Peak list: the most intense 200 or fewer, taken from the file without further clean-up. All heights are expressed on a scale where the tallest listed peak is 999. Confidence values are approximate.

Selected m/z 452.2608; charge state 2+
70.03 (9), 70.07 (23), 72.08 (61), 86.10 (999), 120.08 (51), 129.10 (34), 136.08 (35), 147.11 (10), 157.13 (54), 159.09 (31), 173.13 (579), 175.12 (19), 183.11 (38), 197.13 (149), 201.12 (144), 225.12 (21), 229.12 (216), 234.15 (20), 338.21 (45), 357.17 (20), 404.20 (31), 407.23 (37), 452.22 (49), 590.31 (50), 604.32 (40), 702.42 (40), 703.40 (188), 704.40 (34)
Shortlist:
1. SLLNELSK (confidence 95%)
Modified residues: none
Precursor mass error: -0.3 ppm
Backbone bonds with an ion: 4 of 7
Source protein: Chaperone protein ClpB (clpB, Q88Q71)
Residues: 261-268
Taxon: Pseudomonas putida
Neutral mass: 902.507 Da
Residues whose order the peaks leave open: S1-L2, N4-L6
Interpreted peaks: immonium L/I = 86.10, a2+ = 173.13, y6+ = 703.40, b2+ = 201.12, y5+ = 590.31, b2-H2O+ = 183.11, y6+ isotope = 704.40, y1-H2O+ = 129.10, internal-LNE = 357.17, y2+ = 234.15, y1+ = 147.11

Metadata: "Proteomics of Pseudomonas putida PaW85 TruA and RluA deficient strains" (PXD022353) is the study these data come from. The sample is from Pseudomonas putida KT2440. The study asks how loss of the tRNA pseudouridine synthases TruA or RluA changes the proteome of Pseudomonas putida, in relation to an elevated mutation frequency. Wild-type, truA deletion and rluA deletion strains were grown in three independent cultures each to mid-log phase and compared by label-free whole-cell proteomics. Cleaved with trypsin. Measured on LTQ Orbitrap XL.